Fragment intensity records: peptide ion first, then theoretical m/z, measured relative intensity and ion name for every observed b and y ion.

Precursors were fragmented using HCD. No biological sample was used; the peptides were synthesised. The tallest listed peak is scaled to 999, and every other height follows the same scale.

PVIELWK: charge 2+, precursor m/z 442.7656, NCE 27
<pre>
147.113[179] (y1)
197.128[517] (b2)
310.213[46] (b3)
333.192[159] (y2)
439.255[109] (b4)
446.276[135] (y3)
552.339[85] (b5)
575.319[159] (y4)
688.403[999] (y5)
787.471[453] (y6)
</pre>

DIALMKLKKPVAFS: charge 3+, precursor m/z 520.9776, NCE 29
<pre>
106.050[84] (y1)
229.118[155] (b2)
253.118[53] (y2)
300.155[67] (b3)
413.239[16] (b4)
445.279[9] (y8(2+))
509.326[31] (y9(2+))
574.847[74] (y10(2+))
631.389[123] (y11(2+))
648.372[22] (y6)
654.907[44] (b12(2+))
666.907[999] (y12(2+))
723.449[8] (y13(2+))
728.441[78] (b13(2+))
776.466[19] (y7)
889.551[22] (y8)
1017.646[7] (y9)
</pre>

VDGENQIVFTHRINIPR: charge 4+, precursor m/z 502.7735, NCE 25
<pre>
175.119[133] (y1)
215.103[179] (b2)
272.172[60] (y2)
336.202[23] (y8(3+))
384.746[34] (y6(2+))
385.224[35] (y9(3+))
385.256[28] (y3)
418.247[123] (y10(3+))
453.275[99] (y7(2+))
455.942[29] (y11(3+))
503.799[276] (y8(2+))
536.642[97] (y13(3+))
577.333[803] (y9(2+))
579.657[71] (y14(3+))
598.664[861] (y15(3+))
626.867[999] (y10(2+))
637.006[924] (y16(3+))
643.268[149] (b6)
683.409[287] (y11(2+))
747.439[42] (y12(2+))
756.352[62] (b7)
804.460[67] (y13(2+))
</pre>

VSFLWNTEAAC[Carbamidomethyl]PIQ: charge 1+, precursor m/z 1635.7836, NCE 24
<pre>
357.213[154] (y3)
517.244[375] (y4)
659.318[136] (y6)
889.408[135] (y8)
977.473[168] (b8)
1003.451[189] (y9)
1048.510[242] (b9)
1119.547[554] (b10)
1279.578[999] (b11)
1489.714[208] (b13)
</pre>